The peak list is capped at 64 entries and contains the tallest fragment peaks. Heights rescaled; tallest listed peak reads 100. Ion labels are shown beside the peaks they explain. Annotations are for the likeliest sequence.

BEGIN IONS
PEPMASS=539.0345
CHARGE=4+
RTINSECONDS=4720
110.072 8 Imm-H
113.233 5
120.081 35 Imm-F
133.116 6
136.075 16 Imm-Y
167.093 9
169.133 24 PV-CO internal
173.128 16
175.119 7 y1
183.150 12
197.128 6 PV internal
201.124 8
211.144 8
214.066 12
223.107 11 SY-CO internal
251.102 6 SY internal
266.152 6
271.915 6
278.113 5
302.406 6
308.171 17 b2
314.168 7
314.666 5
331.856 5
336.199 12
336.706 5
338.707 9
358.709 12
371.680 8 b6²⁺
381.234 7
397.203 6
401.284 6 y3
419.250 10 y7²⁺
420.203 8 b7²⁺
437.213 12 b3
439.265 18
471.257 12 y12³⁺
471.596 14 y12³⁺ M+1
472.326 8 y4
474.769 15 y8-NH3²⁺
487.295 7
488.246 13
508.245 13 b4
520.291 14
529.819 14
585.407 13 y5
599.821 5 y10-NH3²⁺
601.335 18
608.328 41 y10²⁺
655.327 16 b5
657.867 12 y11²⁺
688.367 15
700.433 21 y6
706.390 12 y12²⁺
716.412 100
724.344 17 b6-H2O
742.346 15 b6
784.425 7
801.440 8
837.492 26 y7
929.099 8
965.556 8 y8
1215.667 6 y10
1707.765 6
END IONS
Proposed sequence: LH(cam)EAFSPVSYQHDLALLR 60%; alternatively (cam)-LHEAFSPVSYQHDLALLR 15%
Positional isomers that this scan does not fully resolve.

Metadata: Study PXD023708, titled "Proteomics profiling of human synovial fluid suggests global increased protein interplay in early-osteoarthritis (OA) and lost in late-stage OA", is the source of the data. The specimen is from Homo sapiens. Sample conditions: material: synovial fluid; clinical group: knee osteoarthritis. The peptides come from proteins digested with trypsin. The measurements used Q Exactive HF-X as the mass spectrometer and HCD for fragmentation.